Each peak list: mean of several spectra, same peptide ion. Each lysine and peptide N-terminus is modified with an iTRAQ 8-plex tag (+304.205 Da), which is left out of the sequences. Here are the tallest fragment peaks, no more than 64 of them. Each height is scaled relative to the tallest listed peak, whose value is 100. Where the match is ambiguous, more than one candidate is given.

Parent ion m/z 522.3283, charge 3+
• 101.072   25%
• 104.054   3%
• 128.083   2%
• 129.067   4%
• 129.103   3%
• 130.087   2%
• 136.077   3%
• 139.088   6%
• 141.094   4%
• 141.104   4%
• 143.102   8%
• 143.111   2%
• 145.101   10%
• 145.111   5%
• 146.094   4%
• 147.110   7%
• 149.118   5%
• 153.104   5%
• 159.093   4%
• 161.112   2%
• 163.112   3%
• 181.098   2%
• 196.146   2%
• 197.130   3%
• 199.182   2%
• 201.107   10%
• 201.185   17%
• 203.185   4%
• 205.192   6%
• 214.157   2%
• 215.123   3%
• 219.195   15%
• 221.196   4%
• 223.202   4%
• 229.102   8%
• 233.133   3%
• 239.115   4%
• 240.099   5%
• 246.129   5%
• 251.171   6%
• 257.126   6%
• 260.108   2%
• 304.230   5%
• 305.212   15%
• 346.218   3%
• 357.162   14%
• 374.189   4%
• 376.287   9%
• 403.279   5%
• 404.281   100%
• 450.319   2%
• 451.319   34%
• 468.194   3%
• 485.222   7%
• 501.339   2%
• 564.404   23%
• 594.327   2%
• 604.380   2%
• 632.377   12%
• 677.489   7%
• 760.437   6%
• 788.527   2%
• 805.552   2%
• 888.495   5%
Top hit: VPMQQLLK (near certain)
Modified residues: only the fixed ones; Elemental formula: C57[13C]14H125N17[15N]2O17S; Intensity explained: 61%; Taxon: Escherichia coli; Residues the ladder does not order: none
Annotation:
451.319	y1 +K
564.404	y2 +L
677.489	y3 +L
805.552	y4 +Q
403.279	y4^2
404.281	b1 +V
501.339	b2 +P
632.377	b3 +M
760.437	b4 +Q
888.495	b5 +Q
788.527	y4-17
376.287	a1
604.380	a3
201.107	internal PM-28
229.102	internal PM
257.126	internal QQ
260.108	internal MQ
357.162	internal PMQ
485.222	internal PMQQ
101.072	imm Q
104.054	imm M
305.212	whole tag

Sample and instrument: Sample from Escherichia coli. For these spectra the fragmentation method was HCD.